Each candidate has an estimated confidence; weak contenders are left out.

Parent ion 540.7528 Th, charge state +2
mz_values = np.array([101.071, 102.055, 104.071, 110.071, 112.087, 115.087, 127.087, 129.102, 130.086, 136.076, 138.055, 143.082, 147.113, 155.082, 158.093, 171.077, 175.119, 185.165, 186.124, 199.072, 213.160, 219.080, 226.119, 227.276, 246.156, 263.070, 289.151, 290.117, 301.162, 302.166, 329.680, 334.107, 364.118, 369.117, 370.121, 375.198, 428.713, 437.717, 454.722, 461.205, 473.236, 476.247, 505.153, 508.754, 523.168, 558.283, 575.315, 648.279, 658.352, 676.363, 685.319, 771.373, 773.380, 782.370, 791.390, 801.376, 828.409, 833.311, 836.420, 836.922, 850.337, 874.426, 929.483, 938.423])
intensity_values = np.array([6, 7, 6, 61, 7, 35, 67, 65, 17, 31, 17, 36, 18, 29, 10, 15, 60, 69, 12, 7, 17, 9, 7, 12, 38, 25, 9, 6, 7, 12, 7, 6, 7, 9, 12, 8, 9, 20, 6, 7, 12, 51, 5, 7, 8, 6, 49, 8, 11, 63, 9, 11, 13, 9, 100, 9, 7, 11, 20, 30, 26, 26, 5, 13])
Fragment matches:
E immonium 102.055
R-NH3 immonium 112.087
a2 115.087
b2 143.082
y1-NH3 158.093
y1 175.119
b3-CH4SO 226.119
y2 246.156
b3 290.117
y6-H2O(2+) 329.680
AM(ox)D internal 334.107
M(ox)DT internal 364.118
y3 375.198
y8-NH3(2+) 461.205
y4 476.247
precursor-CH4SO(2+) 508.754
y5-NH3 558.283
y5 575.315
y6-H2O 658.352
y6 676.363
y7-H2O 773.380
y7 791.390
y8-CH4SO 874.426
y8 938.423
Ranked matches:
1. AAM(ox)DTVTEAR | 0.99
Modifications: oxidation on M3; Error: -0.6 ppm; Intensity explained: 44%; Precursor neutral mass: 1079.491 Da; Order not fixed by the main ion series: none

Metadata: Cleaved with trypsin. These are HCD spectra.